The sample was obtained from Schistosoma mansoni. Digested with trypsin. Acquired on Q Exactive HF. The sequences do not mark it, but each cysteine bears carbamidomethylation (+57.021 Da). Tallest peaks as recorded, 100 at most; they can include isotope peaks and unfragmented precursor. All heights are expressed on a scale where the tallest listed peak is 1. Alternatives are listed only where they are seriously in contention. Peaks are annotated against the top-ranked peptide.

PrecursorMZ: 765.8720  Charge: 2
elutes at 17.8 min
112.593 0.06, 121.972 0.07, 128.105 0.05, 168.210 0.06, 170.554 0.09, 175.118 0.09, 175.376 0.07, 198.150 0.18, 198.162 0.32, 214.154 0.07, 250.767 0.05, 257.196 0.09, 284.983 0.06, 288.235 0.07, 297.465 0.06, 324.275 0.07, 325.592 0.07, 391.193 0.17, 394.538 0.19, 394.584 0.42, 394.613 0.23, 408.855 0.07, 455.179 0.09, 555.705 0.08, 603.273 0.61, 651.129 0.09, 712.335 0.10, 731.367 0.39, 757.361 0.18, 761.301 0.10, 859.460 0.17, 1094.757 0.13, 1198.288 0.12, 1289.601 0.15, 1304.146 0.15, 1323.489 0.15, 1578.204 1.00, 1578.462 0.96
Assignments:
603.27,y5
731.37,y6
757.36,prec-NH3²⁺
391.19,y3
859.46,y7
1289.60,y11
455.18,b4-NH3
175.12,y1
214.15,a2
Best hit: QLDDAEKKPDSER (almost certain, 99%)
Chemical formula: C62H103N19O26 | Calculated monoisotopic mass: 1529.7322 Da | Mass error: -1.8 ppm | Share of listed intensity explained: 27% | Bond coverage: 6 of 12 | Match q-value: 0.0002